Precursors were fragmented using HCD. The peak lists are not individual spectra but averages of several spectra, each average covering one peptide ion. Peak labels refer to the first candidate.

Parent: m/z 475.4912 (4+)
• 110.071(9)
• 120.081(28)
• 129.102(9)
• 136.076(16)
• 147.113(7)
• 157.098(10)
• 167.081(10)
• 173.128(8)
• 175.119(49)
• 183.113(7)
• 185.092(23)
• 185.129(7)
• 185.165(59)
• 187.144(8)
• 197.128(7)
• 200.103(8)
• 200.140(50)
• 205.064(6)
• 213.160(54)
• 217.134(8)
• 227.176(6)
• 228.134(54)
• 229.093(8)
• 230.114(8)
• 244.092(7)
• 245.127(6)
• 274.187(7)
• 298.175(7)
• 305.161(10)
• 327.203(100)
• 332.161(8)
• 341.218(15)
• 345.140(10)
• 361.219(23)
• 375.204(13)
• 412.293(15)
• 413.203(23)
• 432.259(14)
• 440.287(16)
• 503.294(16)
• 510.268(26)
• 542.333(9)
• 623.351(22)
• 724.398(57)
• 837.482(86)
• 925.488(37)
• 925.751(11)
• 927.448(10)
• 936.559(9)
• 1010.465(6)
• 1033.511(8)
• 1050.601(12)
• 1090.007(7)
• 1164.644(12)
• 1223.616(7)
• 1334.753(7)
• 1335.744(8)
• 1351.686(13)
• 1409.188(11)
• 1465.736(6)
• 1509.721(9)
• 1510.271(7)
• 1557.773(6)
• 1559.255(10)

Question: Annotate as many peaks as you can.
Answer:
  120.081 Imm-F
  175.119 y_1
  305.161 y_2-NH3
  327.203 internal NVI
  510.268 y_4
  623.351 y_5
  724.398 y_6
  837.482 y_7
  936.559 y_8
  1050.601 y_9
  1164.644 y_10
  1334.753 y_12
  1335.744 y_12+i

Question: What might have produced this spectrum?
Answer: FC[Carbamidomethyl]GAEGLNNVITLSTFR - 99%